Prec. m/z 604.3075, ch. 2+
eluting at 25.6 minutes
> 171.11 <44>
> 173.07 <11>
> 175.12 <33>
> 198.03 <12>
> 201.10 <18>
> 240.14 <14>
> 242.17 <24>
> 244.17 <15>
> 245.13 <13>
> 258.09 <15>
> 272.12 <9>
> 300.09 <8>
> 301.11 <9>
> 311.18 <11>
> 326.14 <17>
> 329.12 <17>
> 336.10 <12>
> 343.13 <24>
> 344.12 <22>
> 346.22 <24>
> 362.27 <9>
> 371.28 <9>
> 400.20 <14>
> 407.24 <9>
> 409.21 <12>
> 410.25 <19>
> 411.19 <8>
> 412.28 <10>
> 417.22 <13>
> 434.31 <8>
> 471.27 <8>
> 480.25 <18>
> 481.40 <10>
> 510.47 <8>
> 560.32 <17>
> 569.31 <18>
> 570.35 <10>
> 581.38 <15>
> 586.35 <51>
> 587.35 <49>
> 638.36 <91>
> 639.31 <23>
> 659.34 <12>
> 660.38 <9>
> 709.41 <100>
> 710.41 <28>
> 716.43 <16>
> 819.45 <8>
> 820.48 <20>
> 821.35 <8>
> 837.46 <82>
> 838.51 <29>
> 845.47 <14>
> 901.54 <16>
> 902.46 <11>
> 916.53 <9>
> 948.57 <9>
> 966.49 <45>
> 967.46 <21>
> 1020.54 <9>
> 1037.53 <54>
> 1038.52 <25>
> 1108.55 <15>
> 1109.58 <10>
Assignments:
| m/z | ion |
|---|---|
| 175.12 | y_1 +R |
| 409.21 | y_3 +SF |
| 480.25 | y_4 +A |
| 581.38 | y_5 +T |
| 638.36 | y_6 +G |
| 709.41 | y_7 +A |
| 837.46 | y_8 +Q |
| 966.49 | y_9 +E |
| 1037.53 | y_10 +A |
| 1108.55 | y_11 +A |
| 171.11 | b_2 +VA |
| 242.17 | b_3 +A |
| 371.28 | b_4 +E |
| 819.45 | y_8-H2O |
| 1020.54 | y_10-NH3 |
| 510.47 | y_10-H2O 2+ |
| 343.13 | a_4 |
| 471.27 | a_5 |
| 639.31 | y_6 M+1 |
| 838.51 | y_8 M+1 |
| 967.46 | y_9 M+1 |
| 1038.52 | y_10 M+1 |
| 1109.58 | y_11 M+1 |
Potential peptides: {"VAAEQAGTASFR": 0.99}
Modified residues: none; Formula: C51H82N16O18; Theoretical neutral mass: 1206.5993 Da; Matched intensity: 53%

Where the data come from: Recorded for this sample: organism: enrichment culture (Acetobacterium wieringae and Comamonas sp.); material: cells; medium: H2/bicarbonate minimal medium; treatment: no isoprene; time: 10 days. For digestion, trypsin was used. Fragmentation was carried out by HCD, with Orbitrap Fusion Lumos as the instrument. MS2 resolution: low (0.5 m/z tolerance).